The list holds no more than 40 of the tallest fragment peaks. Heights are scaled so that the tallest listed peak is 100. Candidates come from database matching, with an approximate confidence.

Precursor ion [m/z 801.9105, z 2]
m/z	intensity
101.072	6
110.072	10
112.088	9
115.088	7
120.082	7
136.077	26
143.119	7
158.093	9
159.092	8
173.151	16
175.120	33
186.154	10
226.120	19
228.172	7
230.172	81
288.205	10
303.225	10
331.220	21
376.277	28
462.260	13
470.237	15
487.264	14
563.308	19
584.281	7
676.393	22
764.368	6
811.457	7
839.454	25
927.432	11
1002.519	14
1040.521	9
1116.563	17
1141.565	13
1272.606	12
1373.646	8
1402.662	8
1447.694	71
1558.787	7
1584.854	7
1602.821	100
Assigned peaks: {"y1+ +R": 175.12, "y4+ +PQS": 487.26, "y6+ +YN": 764.37, "y7+ +Y": 927.43, "y8+ +L": 1040.52, "y9+ +T": 1141.57, "y10+ +M": 1272.61, "b1+ +(tmt)-T": 331.22, "b2+ +M": 462.26, "b3+ +T": 563.31, "b4+ +L": 676.39, "b5+ +Y": 839.45, "b6+ +Y": 1002.52, "b7+ +N": 1116.56, "y1-NH3+": 158.09, "y4-NH3+": 470.24, "y5-NH3+": 584.28, "a1+": 303.23, "a5+": 811.46, "parent+": 1602.82, "int(PQ)": 226.12, "imm. Q": 101.07, "imm. R-NH3": 112.09, "imm. Y": 136.08, "tag ion": 230.17}
Top candidate: (tmt)-TMTLYYNPQSR [99%]
Modified residues: a TMT 6/10/11-plex tag on the N-terminus | Elemental formula: C68[13C]4H112N17[15N]O21S | Monoisotopic mass: 1601.8075 Da | Precursor mass error: -0.6 ppm | Explained intensity: 71% | Cleavages seen: 8 of 10

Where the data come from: Organism of origin: Cupriavidus necator H16. The sample: strain: H16; material: cells. The digest was prepared with trypsin. Data were collected on Q Exactive. Note that fragments of known charge are reported as if singly charged.